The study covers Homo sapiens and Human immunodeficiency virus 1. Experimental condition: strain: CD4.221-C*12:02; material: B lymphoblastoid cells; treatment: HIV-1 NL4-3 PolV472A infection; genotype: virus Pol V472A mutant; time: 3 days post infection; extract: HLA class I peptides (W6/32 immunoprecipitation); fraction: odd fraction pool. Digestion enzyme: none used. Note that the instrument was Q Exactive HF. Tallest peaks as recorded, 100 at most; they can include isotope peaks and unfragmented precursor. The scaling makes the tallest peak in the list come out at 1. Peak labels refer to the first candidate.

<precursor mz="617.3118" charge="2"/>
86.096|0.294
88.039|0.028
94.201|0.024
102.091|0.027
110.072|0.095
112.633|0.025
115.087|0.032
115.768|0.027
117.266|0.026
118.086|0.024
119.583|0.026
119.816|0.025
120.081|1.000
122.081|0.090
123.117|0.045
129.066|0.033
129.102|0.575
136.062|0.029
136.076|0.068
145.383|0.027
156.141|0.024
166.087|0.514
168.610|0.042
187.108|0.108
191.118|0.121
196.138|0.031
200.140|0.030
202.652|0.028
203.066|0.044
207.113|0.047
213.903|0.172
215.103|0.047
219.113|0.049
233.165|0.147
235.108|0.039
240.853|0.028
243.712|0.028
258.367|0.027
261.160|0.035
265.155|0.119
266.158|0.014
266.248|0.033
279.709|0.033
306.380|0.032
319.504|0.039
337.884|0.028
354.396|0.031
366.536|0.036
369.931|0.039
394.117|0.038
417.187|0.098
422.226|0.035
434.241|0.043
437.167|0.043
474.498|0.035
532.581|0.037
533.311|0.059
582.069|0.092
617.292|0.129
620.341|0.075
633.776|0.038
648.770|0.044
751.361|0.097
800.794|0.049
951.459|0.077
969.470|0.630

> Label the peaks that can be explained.
ion	m/z
imm(D)	88.039
imm(F)	120.081
y1	166.087
internal SV	187.108
a2	191.118
internal AK	200.140
internal SD	203.066
internal SF-CO	207.113
internal DV	215.103
b2	219.113
internal SF	235.108
y2	265.155
y2 M+1	266.158
b4	434.241
internal SFSD	437.167
b5	533.311
b6	620.341
b9-H2O	951.459
b9	969.470

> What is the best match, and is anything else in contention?
FAKSVSFSDVF, probability 99%

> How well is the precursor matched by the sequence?
We calculate m/z 617.3111, so the error is +1.1 ppm.

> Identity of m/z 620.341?
The peak at m/z 620.341 belongs to b6, i.e. the first 6 residues (FAKSVS), charge 1+.